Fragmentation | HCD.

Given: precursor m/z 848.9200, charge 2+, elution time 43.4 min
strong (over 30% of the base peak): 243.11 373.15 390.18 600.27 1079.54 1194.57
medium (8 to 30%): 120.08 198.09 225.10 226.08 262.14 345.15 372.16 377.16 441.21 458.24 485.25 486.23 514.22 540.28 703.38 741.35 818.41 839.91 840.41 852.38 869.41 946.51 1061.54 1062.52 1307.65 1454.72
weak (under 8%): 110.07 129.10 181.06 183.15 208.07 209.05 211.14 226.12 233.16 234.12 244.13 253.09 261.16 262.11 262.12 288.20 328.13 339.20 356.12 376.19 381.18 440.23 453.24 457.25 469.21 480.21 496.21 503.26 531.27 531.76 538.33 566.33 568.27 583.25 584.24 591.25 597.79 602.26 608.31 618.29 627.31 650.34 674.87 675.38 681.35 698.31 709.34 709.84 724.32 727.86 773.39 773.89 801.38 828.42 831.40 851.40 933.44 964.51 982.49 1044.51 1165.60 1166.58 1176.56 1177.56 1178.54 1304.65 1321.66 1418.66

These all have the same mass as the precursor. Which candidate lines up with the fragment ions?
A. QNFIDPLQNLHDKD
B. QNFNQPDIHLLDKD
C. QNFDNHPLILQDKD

A fits best. Count the b and y ions that match: 19 for A, 7 for B and 9 for C.

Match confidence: very likely, 90%
Assigned peaks: y2 (262.14), y3 (377.16), y4 (514.22), y5 (627.31), y6 (741.35), y7 (869.41), y8 (982.49), y9 (1079.54), y9++ (540.28), y10 (1194.57), y10++ (597.79), y11 (1307.65), y12 (1454.72), y12++ (727.86), b2 (243.11), b3 (390.18), b4 (503.26), b5 (618.29), b7 (828.42), y2-H2O (244.13), y4-H2O (496.21), y6-NH3 (724.32), y7-H2O (851.40), y7-NH3 (852.38), y9-H2O (1061.54), y9-NH3 (1062.52), y9-H2O++ (531.27), y9-NH3++ (531.76), y10-H2O (1176.56), b2-H2O (225.10), b2-NH3 (226.08), b3-H2O (372.16), b3-NH3 (373.15), b4-H2O (485.25), b4-NH3 (486.23), b5-H2O (600.27), b6-NH3 (698.31), b10-H2O (1165.60), b10-NH3 (1166.58), b12-NH3 (1418.66), b12-H2O++ (709.34), b13-H2O++ (773.39), precursor-H2O++ (839.91), precursor-NH3++ (840.41), int PL-CO (183.15), int PL (211.14), int FI-CO (233.16), int HD (253.09), int FI (261.16), int PLQ (339.20), int FID (376.19), int HDK (381.18), int PLQN (453.24), int NLHD (480.21), int PLQNL (566.33), int PLQNLH (703.38), imm(H) (110.07), imm(F) (120.08), b12-H2O++ isotope (709.84), b13-H2O++ isotope (773.89)